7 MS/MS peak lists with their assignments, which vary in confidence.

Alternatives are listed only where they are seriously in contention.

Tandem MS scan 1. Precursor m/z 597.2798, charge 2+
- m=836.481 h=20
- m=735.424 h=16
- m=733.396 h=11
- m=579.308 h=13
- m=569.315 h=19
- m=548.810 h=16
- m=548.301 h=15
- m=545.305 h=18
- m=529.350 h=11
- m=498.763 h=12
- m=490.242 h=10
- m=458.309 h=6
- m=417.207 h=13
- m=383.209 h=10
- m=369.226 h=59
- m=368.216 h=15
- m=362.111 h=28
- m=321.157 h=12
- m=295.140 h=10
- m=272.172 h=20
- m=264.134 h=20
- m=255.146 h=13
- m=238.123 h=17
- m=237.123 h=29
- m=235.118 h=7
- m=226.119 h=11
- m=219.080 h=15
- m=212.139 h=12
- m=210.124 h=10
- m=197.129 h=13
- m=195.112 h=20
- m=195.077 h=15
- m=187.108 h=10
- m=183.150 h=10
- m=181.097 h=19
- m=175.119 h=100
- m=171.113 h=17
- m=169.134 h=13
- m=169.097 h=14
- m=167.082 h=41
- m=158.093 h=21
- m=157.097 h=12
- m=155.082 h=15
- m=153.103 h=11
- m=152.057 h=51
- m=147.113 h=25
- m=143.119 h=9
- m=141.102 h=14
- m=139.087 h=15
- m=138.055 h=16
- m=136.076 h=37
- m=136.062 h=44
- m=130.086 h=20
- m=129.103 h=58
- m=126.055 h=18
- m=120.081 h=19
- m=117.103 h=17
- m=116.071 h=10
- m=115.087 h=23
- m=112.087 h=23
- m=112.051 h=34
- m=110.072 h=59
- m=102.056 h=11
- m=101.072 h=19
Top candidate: VC(+57.02)THS(+79.97)AGLIR
Match probability: 90%
Chemical formula: C46H81N16O17PS | Intensity explained: 22% | From protein: Small ribosomal subunit protein uS14 (rps-29, Q9C2P2) | Position in protein: 23-32
Fragment ions:
- m=836.481 h=20 y8-H3PO4
- m=735.424 h=16 y7-H3PO4
- m=733.396 h=11 unknown
- m=579.308 h=13 unknown
- m=569.315 h=19 unknown
- m=548.810 h=16 unknown
- m=548.301 h=15 unknown
- m=545.305 h=18 unknown
- m=529.350 h=11 y5
- m=498.763 h=12 y9-H3PO4^2+
- m=490.242 h=10 unknown
- m=458.309 h=6 y4
- m=417.207 h=13 y7^2+
- m=383.209 h=10 unknown
- m=369.226 h=59 unknown
- m=368.216 h=15 y7-H3PO4^2+
- m=362.111 h=28 unknown
- m=321.157 h=12 unknown
- m=295.140 h=10 unknown
- m=272.172 h=20 unknown
- m=264.134 h=20 unknown
- m=255.146 h=13 unknown
- m=238.123 h=17 unknown
- m=237.123 h=29 unknown
- m=235.118 h=7 unknown
- m=226.119 h=11 unknown
- m=219.080 h=15 unknown
- m=212.139 h=12 unknown
- m=210.124 h=10 unknown
- m=197.129 h=13 unknown
- m=195.112 h=20 unknown
- m=195.077 h=15 unknown
- m=187.108 h=10 unknown
- m=183.150 h=10 unknown
- m=181.097 h=19 unknown
- m=175.119 h=100 y1
- m=171.113 h=17 unknown
- m=169.134 h=13 unknown
- m=169.097 h=14 unknown
- m=167.082 h=41 unknown
- m=158.093 h=21 y1-NH3
- m=157.097 h=12 unknown
- m=155.082 h=15 unknown
- m=153.103 h=11 unknown
- m=152.057 h=51 unknown
- m=147.113 h=25 unknown
- m=143.119 h=9 unknown
- m=141.102 h=14 unknown
- m=139.087 h=15 unknown
- m=138.055 h=16 unknown
- m=136.076 h=37 unknown
- m=136.062 h=44 unknown
- m=130.086 h=20 unknown
- m=129.103 h=58 unknown
- m=126.055 h=18 unknown
- m=120.081 h=19 unknown
- m=117.103 h=17 unknown
- m=116.071 h=10 unknown
- m=115.087 h=23 unknown
- m=112.087 h=23 Imm-R-NH3
- m=112.051 h=34 unknown
- m=110.072 h=59 Imm-H
- m=102.056 h=11 unknown
- m=101.072 h=19 unknown

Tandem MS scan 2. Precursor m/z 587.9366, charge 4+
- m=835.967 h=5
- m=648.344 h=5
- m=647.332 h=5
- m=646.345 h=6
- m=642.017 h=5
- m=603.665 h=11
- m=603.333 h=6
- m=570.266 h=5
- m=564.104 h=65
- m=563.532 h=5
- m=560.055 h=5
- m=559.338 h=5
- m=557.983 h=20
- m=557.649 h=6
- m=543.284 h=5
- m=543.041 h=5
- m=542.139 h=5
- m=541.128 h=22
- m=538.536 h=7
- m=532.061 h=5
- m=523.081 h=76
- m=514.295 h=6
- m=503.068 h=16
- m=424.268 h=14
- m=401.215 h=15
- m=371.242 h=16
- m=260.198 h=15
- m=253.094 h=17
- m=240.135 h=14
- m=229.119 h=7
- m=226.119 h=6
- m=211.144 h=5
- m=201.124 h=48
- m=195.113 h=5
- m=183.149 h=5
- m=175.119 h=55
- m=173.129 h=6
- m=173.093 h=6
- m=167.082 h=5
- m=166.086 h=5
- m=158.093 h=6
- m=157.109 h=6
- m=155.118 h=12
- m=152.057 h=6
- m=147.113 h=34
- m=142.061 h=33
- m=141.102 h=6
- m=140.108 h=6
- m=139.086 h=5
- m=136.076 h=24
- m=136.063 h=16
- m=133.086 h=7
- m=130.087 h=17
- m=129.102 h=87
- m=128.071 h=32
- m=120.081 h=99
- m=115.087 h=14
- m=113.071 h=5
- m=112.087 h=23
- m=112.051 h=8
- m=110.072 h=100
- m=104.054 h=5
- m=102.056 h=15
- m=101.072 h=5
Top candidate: none found

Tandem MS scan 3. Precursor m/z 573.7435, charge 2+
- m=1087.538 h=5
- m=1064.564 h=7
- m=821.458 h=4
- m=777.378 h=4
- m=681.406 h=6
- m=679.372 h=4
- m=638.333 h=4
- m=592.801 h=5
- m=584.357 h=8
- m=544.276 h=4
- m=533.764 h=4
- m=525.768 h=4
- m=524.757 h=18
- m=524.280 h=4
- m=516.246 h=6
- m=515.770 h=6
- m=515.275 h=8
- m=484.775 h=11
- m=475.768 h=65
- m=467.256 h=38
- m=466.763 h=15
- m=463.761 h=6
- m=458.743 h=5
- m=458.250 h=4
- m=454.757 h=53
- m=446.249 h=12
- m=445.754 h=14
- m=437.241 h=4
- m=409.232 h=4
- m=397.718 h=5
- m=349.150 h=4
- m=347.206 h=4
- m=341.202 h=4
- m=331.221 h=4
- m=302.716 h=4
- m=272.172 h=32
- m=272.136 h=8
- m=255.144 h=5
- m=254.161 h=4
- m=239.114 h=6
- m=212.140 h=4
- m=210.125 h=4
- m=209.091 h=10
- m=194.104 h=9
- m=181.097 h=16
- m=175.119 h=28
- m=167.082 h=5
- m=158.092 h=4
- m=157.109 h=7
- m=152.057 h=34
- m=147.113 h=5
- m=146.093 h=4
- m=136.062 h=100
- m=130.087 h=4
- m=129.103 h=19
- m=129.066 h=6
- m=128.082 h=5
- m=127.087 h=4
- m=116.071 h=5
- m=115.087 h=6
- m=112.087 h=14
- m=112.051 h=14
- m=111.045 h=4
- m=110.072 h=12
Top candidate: RDRS(+79.97)LS(+79.97)PR
Match probability: 55%
Fragment ions:
- m=1087.538 h=5 unknown
- m=1064.564 h=7 unknown
- m=821.458 h=4 unknown
- m=777.378 h=4 y6-H3PO4
- m=681.406 h=6 unknown
- m=679.372 h=4 unknown
- m=638.333 h=4 unknown
- m=592.801 h=5 unknown
- m=584.357 h=8 unknown
- m=544.276 h=4 unknown
- m=533.764 h=4 unknown
- m=525.768 h=4 unknown
- m=524.757 h=18 p-H3PO4^2+
- m=524.280 h=4 unknown
- m=516.246 h=6 unknown
- m=515.770 h=6 unknown
- m=515.275 h=8 unknown
- m=484.775 h=11 unknown
- m=475.768 h=65 unknown
- m=467.256 h=38 unknown
- m=466.763 h=15 unknown
- m=463.761 h=6 unknown
- m=458.743 h=5 unknown
- m=458.250 h=4 unknown
- m=454.757 h=53 unknown
- m=446.249 h=12 unknown
- m=445.754 h=14 unknown
- m=437.241 h=4 unknown
- m=409.232 h=4 unknown
- m=397.718 h=5 unknown
- m=349.150 h=4 unknown
- m=347.206 h=4 unknown
- m=341.202 h=4 unknown
- m=331.221 h=4 unknown
- m=302.716 h=4 unknown
- m=272.172 h=32 y2
- m=272.136 h=8 b2
- m=255.144 h=5 y2-NH3
- m=254.161 h=4 y2-H2O
- m=239.114 h=6 unknown
- m=212.140 h=4 unknown
- m=210.125 h=4 unknown
- m=209.091 h=10 unknown
- m=194.104 h=9 unknown
- m=181.097 h=16 unknown
- m=175.119 h=28 y1
- m=167.082 h=5 unknown
- m=158.092 h=4 y1-NH3
- m=157.109 h=7 y1-H2O
- m=152.057 h=34 unknown
- m=147.113 h=5 unknown
- m=146.093 h=4 unknown
- m=136.062 h=100 unknown
- m=130.087 h=4 unknown
- m=129.103 h=19 unknown
- m=129.066 h=6 unknown
- m=128.082 h=5 unknown
- m=127.087 h=4 unknown
- m=116.071 h=5 unknown
- m=115.087 h=6 unknown
- m=112.087 h=14 Imm-R-NH3
- m=112.051 h=14 unknown
- m=111.045 h=4 unknown
- m=110.072 h=12 unknown

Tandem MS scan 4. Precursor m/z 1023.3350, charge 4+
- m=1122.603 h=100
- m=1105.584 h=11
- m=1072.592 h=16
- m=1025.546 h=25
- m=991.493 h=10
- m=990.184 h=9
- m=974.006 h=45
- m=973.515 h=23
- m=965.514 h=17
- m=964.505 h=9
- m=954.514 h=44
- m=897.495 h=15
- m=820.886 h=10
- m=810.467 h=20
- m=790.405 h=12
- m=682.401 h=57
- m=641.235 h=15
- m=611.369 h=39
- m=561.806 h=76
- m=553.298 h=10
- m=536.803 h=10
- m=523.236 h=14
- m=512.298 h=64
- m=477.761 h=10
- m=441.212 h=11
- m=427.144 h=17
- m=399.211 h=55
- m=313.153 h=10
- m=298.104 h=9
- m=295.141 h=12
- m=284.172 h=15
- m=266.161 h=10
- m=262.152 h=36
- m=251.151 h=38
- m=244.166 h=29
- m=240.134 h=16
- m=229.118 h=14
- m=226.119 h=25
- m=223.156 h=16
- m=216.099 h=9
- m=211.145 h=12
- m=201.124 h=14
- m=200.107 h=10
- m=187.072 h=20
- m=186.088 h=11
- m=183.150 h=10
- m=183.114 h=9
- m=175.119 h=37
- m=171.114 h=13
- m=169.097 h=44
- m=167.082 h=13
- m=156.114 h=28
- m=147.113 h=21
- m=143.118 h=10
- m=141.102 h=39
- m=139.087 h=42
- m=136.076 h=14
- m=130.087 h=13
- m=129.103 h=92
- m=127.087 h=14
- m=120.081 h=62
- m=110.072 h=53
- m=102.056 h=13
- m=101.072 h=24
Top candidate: no reliable match

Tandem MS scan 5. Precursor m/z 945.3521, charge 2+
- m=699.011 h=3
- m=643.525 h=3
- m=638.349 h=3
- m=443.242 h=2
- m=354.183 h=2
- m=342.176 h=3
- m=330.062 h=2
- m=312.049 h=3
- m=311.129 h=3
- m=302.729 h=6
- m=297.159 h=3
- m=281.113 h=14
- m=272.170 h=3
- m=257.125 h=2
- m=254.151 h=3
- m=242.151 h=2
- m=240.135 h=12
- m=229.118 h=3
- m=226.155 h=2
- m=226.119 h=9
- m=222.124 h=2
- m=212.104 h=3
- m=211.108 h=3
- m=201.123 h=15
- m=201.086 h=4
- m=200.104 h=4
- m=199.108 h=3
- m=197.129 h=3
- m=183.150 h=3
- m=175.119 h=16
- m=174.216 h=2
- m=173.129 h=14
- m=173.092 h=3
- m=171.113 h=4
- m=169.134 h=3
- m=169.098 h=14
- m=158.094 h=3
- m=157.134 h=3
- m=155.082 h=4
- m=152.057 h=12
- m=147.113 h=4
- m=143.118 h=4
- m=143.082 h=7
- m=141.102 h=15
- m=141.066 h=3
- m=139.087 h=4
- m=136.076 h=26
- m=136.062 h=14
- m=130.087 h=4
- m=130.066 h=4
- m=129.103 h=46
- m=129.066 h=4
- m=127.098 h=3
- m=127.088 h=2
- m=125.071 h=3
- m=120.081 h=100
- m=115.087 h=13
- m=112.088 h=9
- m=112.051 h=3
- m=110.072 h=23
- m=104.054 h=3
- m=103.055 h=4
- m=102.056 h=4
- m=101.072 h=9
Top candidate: none found

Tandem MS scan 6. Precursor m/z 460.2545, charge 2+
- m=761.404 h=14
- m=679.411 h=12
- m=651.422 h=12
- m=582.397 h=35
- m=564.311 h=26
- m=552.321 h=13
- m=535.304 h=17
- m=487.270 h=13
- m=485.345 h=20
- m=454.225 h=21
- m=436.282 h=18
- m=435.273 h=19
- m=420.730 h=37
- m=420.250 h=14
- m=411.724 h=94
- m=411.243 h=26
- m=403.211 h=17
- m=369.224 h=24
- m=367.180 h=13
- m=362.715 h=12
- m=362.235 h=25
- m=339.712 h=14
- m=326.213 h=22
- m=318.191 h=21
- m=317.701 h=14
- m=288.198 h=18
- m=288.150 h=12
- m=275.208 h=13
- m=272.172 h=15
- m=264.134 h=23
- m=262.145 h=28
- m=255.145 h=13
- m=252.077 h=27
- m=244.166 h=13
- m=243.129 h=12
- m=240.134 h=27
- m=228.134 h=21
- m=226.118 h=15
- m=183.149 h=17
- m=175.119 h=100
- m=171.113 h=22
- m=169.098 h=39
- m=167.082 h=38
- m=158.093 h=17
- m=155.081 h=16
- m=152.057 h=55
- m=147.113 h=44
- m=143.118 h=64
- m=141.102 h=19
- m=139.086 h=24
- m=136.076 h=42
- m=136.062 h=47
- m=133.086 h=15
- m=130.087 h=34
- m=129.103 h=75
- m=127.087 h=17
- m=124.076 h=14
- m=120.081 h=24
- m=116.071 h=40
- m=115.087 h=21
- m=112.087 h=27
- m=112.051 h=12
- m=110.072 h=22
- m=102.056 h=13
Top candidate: AVS(+79.97)PPLKK
Match probability: 90%
Chemical formula: C39H71N10O13P | Intensity explained: 22% | From protein: Tyrosyl-DNA phosphodiesterase (NCU06345, Q7S9W1) | Position in protein: 80-87
Fragment ions:
- m=761.404 h=14 unknown
- m=679.411 h=12 unknown
- m=651.422 h=12 y6-H3PO4
- m=582.397 h=35 y5
- m=564.311 h=26 unknown
- m=552.321 h=13 unknown
- m=535.304 h=17 unknown
- m=487.270 h=13 unknown
- m=485.345 h=20 y4
- m=454.225 h=21 unknown
- m=436.282 h=18 unknown
- m=435.273 h=19 unknown
- m=420.730 h=37 unknown
- m=420.250 h=14 unknown
- m=411.724 h=94 unknown
- m=411.243 h=26 unknown
- m=403.211 h=17 unknown
- m=369.224 h=24 unknown
- m=367.180 h=13 unknown
- m=362.715 h=12 unknown
- m=362.235 h=25 unknown
- m=339.712 h=14 unknown
- m=326.213 h=22 y6-H3PO4^2+
- m=318.191 h=21 unknown
- m=317.701 h=14 unknown
- m=288.198 h=18 unknown
- m=288.150 h=12 unknown
- m=275.208 h=13 y2
- m=272.172 h=15 unknown
- m=264.134 h=23 unknown
- m=262.145 h=28 unknown
- m=255.145 h=13 unknown
- m=252.077 h=27 unknown
- m=244.166 h=13 unknown
- m=243.129 h=12 unknown
- m=240.134 h=27 b3-H3PO4
- m=228.134 h=21 unknown
- m=226.118 h=15 unknown
- m=183.149 h=17 unknown
- m=175.119 h=100 unknown
- m=171.113 h=22 b2
- m=169.098 h=39 unknown
- m=167.082 h=38 unknown
- m=158.093 h=17 unknown
- m=155.081 h=16 unknown
- m=152.057 h=55 unknown
- m=147.113 h=44 y1
- m=143.118 h=64 a2
- m=141.102 h=19 unknown
- m=139.086 h=24 unknown
- m=136.076 h=42 unknown
- m=136.062 h=47 unknown
- m=133.086 h=15 unknown
- m=130.087 h=34 y1-NH3
- m=129.103 h=75 y1-H2O
- m=127.087 h=17 unknown
- m=124.076 h=14 unknown
- m=120.081 h=24 unknown
- m=116.071 h=40 unknown
- m=115.087 h=21 unknown
- m=112.087 h=27 unknown
- m=112.051 h=12 unknown
- m=110.072 h=22 unknown
- m=102.056 h=13 unknown

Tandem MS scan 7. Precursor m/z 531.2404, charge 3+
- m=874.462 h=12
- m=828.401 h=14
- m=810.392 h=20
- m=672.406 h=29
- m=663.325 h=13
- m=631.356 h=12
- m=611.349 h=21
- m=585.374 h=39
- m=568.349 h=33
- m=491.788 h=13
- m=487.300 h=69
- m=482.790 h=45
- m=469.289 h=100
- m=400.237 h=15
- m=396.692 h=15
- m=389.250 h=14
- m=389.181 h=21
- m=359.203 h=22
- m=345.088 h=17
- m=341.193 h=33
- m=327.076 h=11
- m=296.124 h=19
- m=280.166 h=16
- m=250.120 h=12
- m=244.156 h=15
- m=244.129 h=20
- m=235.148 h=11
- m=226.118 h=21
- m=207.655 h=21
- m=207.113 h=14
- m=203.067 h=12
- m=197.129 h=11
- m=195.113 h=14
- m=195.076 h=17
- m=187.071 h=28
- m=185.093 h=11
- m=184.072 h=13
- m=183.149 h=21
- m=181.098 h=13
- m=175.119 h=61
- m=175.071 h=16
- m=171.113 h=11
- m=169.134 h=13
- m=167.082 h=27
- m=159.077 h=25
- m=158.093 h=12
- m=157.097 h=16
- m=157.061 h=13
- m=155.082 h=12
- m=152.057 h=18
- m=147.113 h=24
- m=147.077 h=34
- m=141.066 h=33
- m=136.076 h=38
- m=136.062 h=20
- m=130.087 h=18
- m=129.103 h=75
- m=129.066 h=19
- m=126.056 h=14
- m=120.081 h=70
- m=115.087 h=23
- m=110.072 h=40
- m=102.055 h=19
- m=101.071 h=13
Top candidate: not identified

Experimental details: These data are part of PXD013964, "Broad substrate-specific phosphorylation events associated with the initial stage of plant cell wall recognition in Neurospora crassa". Species: Neurospora crassa. The digesting enzyme was trypsin. The data come from Q Exactive.